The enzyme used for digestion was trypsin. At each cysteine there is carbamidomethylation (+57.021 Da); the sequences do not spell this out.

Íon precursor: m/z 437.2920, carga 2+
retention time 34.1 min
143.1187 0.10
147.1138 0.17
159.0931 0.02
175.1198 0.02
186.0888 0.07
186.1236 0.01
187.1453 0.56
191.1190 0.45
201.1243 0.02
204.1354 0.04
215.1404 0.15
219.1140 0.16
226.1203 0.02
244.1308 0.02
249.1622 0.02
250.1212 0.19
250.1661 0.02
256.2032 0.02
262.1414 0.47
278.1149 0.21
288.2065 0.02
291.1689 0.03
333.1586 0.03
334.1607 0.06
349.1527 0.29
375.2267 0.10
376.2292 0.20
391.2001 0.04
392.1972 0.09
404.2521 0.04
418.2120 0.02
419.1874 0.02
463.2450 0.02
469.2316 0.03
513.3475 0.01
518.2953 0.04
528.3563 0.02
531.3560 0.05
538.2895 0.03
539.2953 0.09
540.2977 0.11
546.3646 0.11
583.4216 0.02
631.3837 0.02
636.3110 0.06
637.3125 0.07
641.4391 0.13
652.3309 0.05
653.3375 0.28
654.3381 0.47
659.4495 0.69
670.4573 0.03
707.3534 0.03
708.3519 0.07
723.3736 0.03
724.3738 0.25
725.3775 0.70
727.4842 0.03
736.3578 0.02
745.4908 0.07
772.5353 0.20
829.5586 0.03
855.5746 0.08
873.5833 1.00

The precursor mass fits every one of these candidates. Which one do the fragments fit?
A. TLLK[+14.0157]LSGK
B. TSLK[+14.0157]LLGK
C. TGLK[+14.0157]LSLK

Option A, TLLK[+14.0157]LSGK. For the b and y ions, the match counts are 10 for A, 5 for B and 3 for C.

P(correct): 90%
Annotated peaks: 873.5833 precursor; 659.4495 y6; 187.1453 a2; 772.5353 y7; 147.1138 y1; 215.1404 b2; 641.4391 y6-H2O; 546.3646 y5; 204.1354 y2; 404.2521 y4; 670.4573 b6; 291.1689 y3; 528.3563 y5-H2O; 583.4216 b5; 186.1236 y2-H2O